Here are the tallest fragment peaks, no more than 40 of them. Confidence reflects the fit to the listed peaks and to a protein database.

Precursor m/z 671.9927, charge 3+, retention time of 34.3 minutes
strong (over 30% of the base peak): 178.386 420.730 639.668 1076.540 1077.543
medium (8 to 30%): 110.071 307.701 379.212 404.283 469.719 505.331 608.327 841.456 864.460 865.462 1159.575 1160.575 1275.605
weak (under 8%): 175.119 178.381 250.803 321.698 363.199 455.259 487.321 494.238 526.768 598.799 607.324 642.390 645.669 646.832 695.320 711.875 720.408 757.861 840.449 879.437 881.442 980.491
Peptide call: [TMTpro]-VTHDT[Phospho]PDGSILMSTR
Confidence in the match: confident, 99%
Modifications: a TMTpro tag on the N-terminus and phosphorylation on T5; Molecular formula: C75[13C]7H138N21[15N]2O31PS; Precursor error: -0.0 ppm; Share of listed intensity explained: 58%; Cleavages seen: 11 of 14; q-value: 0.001; Protein: Solute carrier family 22 member 12 (Slc22a12, Q8CFZ5); Residues: 538-552; Organism: Mus musculus; Measured neutral mass: 2012.956 Da; Specificity: one end was not made by the enzyme; Residues whose order the peaks leave open: P6-D7, G8-S9, S13-T14
Peak assignments: 110.07 imm H, 175.12 y1, 321.70 b3++, 363.20 y3, 379.21 b4++, 404.28 b1, 420.73 b5-H3PO4++, 469.72 b5++, 487.32 b2-H2O, 494.24 y4, 505.33 b2, 526.77 b7-H3PO4++, 598.80 b9-H3PO4++, 607.32 y5, 642.39 b3, 695.32 b10-H2O++, 711.88 b11-H3PO4++, 720.41 y6, 840.45 b5-H3PO4, 864.46 y8, 865.46 y8 iso1, 1076.54 y10, 1077.54 y10 iso1, 1159.58 y11-H3PO4, 1160.58 y11-H3PO4 iso1

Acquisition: The sample under study is from Mus musculus. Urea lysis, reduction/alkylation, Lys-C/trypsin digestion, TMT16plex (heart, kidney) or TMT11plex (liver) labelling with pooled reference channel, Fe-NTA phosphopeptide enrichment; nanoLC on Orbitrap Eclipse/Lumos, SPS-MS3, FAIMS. Sample details: strain: Collaborative Cross strains (mixed in multiplex); material: kidney; treatment: fasted 6 hours; extract: Fe-NTA phosphopeptide enrichment; multiplexed samples: male and female mice of 58 Collaborative Cross strains plus pooled reference. Enzyme used for proteolysis: Lys-C. The peptide ions were fragmented by HCD.